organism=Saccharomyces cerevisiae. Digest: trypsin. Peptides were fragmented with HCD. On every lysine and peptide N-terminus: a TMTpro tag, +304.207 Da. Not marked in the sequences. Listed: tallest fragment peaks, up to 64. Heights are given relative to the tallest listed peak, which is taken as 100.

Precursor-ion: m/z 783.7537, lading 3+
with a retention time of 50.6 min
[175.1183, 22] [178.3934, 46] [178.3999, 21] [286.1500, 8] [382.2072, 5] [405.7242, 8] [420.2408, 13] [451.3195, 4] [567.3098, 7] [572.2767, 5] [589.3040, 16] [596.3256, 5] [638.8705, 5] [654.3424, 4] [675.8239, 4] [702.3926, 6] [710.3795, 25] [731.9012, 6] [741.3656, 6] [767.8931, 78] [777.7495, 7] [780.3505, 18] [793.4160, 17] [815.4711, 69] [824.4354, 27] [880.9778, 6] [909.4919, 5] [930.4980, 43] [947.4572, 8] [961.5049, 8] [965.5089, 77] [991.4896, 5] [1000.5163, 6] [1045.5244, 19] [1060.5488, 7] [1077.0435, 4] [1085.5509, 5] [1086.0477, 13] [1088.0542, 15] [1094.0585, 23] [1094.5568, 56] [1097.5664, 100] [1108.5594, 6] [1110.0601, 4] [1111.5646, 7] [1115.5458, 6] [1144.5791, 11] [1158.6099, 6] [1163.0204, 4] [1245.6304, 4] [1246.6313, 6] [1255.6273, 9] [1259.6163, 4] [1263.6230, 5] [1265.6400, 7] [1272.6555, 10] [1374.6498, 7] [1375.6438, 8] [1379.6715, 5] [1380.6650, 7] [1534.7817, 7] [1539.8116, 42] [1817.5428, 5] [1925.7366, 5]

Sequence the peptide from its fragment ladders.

For the precursor at m/z 783.7537 in charge state 3+, the neutral mass is 2348.239 Da.

Reading from the C-terminal end, the y series starts at water plus a proton (19.018):
y1 175.1183: +156.1005 = R
y? 589.3040: +414.1857 = an unresolved gap
y? 702.3926: +113.0886 = L/I
y? 815.4711: +113.0785 = L/I
y? 930.4980: +115.0269 = D
y? 1045.5244: +115.0264 = D
y? 1158.6099: +113.0855 = L/I
y? 1272.6555: +114.0456 = N
y? 1539.8116: +267.1561 = an unresolved gap
Delta mass, final y ion to intact peptide (MH+): 809.43 = an unresolved gap

b ladder, starting at 1.007 for a proton, read from the N-terminus:
b1 420.2408: +419.2335 = D with the terminal +304.21
b2 567.3098: +147.0690 = F
b3 654.3424: +87.0326 = S
b? 1534.7817: +880.4393 = an unresolved gap

Joining the ladders at b 654.3424 and y 1539.8116: 156.10 = R

These steps get as far as DFSR[267.1561]NLDDLL[414.1857]R, leaving the gaps open. I and L are not distinguished.

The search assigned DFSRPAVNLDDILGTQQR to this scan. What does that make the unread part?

PAV accounts for the 267.1561 gap (calc. 267.158).
GTQQ accounts for the 414.1857 gap (calc. 414.186).
Total: 2348.241 Da calculated, 2348.239 Da from the precursor.

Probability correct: 0.99
Fragment ions:
175.1183  y1
286.1500  y2-NH3
382.2072  int. PAVN
405.7242  b4(2+)
420.2408  b1
567.3098  b2
572.2767  y5-NH3
589.3040  y5
596.3256  b8(2+)
654.3424  b3
702.3926  y6
710.3795  b10(2+)
767.8931  b11(2+)
777.7495  precursor-H2O(3+)
793.4160  b4-NH3
815.4711  y7
824.4354  b12(2+)
880.9778  b13(2+)
909.4919  b14(2+)
930.4980  y8
961.5049  b6-NH3
965.5089  y17(2+)
1045.5244  y9
1158.6099  y10
1255.6273  y11-NH3
1272.6555  y11
1534.7817  b11
1539.8116  y14